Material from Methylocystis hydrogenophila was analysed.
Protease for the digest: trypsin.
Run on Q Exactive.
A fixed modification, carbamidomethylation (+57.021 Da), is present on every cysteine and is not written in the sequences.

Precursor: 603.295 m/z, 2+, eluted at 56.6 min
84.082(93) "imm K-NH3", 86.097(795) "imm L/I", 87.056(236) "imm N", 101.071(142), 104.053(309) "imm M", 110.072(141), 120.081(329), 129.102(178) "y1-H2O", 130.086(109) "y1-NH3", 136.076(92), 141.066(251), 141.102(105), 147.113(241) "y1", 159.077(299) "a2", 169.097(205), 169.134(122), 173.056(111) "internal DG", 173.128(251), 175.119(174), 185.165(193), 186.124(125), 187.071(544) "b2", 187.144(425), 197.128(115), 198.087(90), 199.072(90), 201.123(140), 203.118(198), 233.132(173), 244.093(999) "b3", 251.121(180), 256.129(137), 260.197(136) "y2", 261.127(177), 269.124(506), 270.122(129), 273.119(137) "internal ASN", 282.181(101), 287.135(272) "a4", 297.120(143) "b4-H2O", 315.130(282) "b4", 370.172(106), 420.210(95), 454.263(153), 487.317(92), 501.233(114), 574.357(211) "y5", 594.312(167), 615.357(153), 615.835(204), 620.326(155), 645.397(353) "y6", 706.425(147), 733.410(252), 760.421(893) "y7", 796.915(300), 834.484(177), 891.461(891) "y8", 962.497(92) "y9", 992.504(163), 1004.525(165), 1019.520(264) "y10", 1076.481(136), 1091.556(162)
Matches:
  ADGAMDASNLLK: 99%
PTMs: none | Calculated monoisotopic mass: 1204.5758 Da | Explained intensity: 51% | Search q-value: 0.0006 | Measured neutral mass: 1204.575 Da